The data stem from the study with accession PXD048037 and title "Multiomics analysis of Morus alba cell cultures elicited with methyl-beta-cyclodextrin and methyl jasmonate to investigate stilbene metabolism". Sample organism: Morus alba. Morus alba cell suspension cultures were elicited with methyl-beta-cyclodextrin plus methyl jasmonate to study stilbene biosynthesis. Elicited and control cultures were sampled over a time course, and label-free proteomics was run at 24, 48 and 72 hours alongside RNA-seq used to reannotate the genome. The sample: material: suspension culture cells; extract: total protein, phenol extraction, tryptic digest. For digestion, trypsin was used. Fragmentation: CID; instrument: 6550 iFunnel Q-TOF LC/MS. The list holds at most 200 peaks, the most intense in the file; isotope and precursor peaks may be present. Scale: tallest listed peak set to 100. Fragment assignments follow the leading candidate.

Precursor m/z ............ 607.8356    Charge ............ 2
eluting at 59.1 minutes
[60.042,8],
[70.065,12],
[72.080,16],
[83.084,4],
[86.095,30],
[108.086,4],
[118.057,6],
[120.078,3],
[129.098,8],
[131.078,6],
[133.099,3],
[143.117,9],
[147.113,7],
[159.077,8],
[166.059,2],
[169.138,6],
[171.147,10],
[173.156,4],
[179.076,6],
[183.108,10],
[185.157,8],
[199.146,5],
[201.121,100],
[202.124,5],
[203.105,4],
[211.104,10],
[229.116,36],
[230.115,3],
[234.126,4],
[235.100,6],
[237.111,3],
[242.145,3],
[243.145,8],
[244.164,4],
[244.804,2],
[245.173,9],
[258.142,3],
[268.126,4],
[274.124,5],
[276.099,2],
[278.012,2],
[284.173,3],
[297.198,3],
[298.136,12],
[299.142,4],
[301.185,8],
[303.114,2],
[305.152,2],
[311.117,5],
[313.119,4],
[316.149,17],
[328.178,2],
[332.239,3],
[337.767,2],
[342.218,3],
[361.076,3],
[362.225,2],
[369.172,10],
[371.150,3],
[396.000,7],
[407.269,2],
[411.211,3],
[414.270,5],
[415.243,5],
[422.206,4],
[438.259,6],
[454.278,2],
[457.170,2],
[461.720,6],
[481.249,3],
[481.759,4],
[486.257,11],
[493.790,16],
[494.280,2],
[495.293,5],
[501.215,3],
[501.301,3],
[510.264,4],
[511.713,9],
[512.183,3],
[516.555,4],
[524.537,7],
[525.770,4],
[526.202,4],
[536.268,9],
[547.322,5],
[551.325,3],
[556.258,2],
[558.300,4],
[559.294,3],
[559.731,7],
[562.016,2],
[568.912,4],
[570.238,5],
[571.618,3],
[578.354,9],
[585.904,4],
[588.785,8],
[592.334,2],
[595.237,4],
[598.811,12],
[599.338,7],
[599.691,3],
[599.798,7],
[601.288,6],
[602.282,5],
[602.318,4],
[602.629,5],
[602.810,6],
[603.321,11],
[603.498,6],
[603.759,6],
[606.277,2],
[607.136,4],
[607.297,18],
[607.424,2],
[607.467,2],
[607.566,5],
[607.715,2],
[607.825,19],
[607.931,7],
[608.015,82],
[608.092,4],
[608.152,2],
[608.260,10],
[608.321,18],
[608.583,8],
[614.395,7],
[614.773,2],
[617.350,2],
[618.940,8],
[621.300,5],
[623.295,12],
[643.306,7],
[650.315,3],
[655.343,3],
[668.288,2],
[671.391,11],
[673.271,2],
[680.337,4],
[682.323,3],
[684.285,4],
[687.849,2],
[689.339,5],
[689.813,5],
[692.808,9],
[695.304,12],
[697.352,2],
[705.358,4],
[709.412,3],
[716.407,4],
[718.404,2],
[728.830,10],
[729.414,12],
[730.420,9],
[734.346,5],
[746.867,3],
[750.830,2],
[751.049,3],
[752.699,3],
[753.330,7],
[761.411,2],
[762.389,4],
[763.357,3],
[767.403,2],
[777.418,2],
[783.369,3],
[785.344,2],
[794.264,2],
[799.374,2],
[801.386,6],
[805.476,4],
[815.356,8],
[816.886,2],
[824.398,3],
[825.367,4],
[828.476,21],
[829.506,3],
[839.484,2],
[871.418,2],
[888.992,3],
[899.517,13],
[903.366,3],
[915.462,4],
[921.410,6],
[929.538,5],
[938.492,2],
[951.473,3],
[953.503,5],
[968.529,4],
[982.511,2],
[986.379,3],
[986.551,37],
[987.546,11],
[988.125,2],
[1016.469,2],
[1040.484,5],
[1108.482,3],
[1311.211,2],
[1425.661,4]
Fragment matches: none
Leading candidate: not identified
Neutral mass: 1213.657 Da